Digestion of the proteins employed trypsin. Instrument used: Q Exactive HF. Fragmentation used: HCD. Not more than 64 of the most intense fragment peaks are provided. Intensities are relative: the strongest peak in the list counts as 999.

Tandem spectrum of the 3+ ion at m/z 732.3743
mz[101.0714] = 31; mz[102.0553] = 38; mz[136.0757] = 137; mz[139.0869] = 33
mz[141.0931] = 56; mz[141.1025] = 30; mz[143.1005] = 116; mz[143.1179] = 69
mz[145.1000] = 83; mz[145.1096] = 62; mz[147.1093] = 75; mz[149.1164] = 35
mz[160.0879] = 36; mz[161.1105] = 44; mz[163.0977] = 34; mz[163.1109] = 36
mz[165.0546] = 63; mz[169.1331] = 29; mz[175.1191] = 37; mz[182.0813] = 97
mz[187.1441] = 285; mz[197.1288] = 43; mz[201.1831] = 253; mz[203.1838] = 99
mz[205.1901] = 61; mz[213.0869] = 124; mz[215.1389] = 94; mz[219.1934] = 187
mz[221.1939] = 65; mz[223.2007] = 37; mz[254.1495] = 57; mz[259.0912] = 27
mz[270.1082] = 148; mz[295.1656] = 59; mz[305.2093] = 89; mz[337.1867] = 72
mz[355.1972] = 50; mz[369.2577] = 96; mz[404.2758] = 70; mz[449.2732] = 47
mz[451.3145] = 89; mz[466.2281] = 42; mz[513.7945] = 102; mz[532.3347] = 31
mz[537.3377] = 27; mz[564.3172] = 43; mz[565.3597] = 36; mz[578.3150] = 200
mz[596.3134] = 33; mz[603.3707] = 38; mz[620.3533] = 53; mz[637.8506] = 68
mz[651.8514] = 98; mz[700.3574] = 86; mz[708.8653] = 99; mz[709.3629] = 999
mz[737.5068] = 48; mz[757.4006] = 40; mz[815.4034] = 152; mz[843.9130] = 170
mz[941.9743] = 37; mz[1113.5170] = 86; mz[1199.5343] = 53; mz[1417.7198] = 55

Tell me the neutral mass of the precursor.
It is 2194.101 Da, since (m/z − 1.00728) × 3 gives that value.

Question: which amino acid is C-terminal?
That is tyrosine (Y).

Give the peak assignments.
{"182.0813": "y1", "295.1656": "y2", "737.5068": "b1", "369.2577": "b1^2+", "449.2732": "b2^2+", "513.7945": "b3^2+", "578.3150": "b4^2+", "651.8514": "b5^2+", "1417.7198": "b6", "709.3629": "b6^2+", "815.4034": "b8^2+", "843.9130": "b9^2+", "700.3574": "b6-18^2+", "941.9743": "b11-18^2+", "187.1441": "internal IT-28", "197.1288": "internal IT-18", "213.0869": "internal DP", "215.1389": "internal IT", "259.0912": "internal EE", "270.1082": "internal PDG", "102.0553": "imm. E", "136.0757": "imm. Y", "305.2093": "whole tag"}

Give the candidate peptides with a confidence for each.
(+304.21)-K(+304.21)C(+57.02)EEFDPDGITIY
Certainty: 99%
Not ruled out: n/a

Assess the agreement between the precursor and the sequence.
Computed m/z 732.3765, giving -3.0 ppm error.

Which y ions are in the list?
y1 and y2.

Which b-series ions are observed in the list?
b1, b2, b3, b4, b5, b6, b8 and b9.

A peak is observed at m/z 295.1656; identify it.
That peak, m/z 295.1656, is y2: the last 2 residues (IY), charge 1+.